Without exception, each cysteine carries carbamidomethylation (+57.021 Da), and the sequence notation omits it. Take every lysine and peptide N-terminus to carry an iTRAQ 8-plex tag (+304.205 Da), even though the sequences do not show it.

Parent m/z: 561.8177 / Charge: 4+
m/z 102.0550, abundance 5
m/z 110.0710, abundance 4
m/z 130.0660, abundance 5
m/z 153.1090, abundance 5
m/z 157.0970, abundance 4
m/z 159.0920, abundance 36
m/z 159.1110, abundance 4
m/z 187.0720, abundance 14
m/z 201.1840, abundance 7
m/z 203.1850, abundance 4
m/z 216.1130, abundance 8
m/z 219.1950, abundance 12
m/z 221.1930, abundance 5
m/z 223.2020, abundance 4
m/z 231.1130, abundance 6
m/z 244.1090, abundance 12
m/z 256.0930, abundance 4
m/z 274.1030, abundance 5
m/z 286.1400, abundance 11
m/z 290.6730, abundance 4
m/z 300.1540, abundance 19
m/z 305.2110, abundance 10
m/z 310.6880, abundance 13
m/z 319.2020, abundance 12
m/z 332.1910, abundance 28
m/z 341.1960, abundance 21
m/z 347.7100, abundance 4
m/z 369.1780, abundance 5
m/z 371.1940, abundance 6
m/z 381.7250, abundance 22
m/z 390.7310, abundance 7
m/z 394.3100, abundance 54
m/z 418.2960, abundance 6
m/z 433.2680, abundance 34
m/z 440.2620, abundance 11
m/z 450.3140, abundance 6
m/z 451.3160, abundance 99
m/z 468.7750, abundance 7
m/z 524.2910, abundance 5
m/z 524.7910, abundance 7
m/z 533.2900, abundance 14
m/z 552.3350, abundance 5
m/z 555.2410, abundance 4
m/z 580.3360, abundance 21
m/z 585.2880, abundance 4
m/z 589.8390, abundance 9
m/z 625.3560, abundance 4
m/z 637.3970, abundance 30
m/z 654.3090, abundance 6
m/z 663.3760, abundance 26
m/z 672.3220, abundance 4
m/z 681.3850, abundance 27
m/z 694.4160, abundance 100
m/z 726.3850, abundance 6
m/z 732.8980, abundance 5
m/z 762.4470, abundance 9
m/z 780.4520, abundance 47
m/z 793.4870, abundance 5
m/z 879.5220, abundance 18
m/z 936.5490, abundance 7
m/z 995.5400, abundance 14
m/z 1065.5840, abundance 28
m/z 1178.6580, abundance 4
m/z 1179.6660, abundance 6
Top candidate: QFTVVGELADSVGWK, 0.99
Molecular formula: C89[13C]14H162N24[15N]2O29 | Calculated monoisotopic mass: 2243.2411 Da | Explained intensity: 70% | Backbone bonds with an ion: 13 of 14 | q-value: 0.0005 | Protein: Uncharacterized protein (PHATRDRAFT_25375, B7FSS8) | Location: 134-148 | Taxon: Phaeodactylum tricornutum | Neutral mass: 2243.242 Da
Identified fragments:
ion	m/z
imm. E	102.0550
int VG	157.0970
imm. W	159.0920
int GE	187.0720
int GW-CO	216.1130
int GW	244.1090
int ADS-H2O	256.0930
int ADS	274.1030
int VGE	286.1400
int GEL	300.1540
tag ion	305.2110
y2-NH3++	310.6880
y2++	319.2020
y3++	347.7100
int GELA	371.1940
b1	433.2680
y1	451.3160
y7-H2O++	524.7910
a2	552.3350
b2	580.3360
y2	637.3970
b3-H2O	663.3760
b3	681.3850
y3	694.4160
y11++	732.8980
b4-H2O	762.4470
b4	780.4520
y4	793.4870
b5	879.5220
b6	936.5490
y6	995.5400
b7	1065.5840
b8	1178.6580
y8	1179.6660

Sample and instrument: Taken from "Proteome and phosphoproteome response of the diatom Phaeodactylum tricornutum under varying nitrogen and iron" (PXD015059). Taxon: Phaeodactylum tricornutum. Recorded for this sample: material: cells. Proteins were cut into peptides with trypsin. MS/MS acquired on LTQ Orbitrap Velos.